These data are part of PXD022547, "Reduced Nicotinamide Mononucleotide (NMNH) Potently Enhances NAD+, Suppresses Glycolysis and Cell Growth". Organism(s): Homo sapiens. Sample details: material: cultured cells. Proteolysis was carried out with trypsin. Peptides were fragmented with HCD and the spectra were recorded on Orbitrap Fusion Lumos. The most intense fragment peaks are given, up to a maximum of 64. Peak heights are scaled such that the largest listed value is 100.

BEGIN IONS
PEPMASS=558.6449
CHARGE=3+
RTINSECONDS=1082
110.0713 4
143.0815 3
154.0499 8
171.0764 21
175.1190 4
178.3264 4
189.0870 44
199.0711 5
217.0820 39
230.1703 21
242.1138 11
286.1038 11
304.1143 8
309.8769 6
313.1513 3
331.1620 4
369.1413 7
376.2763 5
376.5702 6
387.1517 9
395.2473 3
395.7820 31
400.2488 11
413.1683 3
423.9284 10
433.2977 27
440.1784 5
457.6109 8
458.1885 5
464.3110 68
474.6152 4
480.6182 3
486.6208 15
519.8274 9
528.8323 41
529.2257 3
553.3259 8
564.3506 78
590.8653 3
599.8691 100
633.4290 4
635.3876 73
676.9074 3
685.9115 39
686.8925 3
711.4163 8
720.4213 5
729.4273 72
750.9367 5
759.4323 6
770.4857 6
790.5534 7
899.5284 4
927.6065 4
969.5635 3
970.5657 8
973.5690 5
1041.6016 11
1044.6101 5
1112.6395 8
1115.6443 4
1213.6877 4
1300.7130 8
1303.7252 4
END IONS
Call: SESTAAAEHK(tmt)GK(tmt), 99%
Elemental formula: C65[13C]8H122N18[15N]2O24
Calculated monoisotopic mass: 1672.9150 Da
Share of listed intensity explained: 78%
Backbone bonds with an ion: 10 of 11
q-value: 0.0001
Species: Homo sapiens
Measured neutral mass: 1672.913 Da
Stretches of unproven order: S1-E2
Explained peaks: {"y1": 376.2763, "y2": 433.2977, "y3": 790.5534, "y3 2+": 395.7820, "y4": 927.6065, "y4 2+": 464.3110, "y5 2+": 528.8323, "y6 2+": 564.3506, "y7 2+": 599.8691, "y8 2+": 635.3876, "y9 2+": 685.9115, "y9 3+": 457.6109, "y10 2+": 729.4273, "y10 3+": 486.6208, "b2": 217.0820, "b3": 304.1143, "y5-H2O 2+": 519.8274, "y7-H2O 2+": 590.8653, "y9-H2O 2+": 676.9074, "y10-H2O 2+": 720.4213, "b2-H2O": 199.0711, "b3-H2O": 286.1038, "b4-H2O": 387.1517, "b5-H2O": 458.1885, "b6-H2O": 529.2257, "a2": 189.0870, "internal-AA": 143.0815, "internal-STAA": 331.1620, "imm. H": 110.0713, "cleaved tag": 230.1703}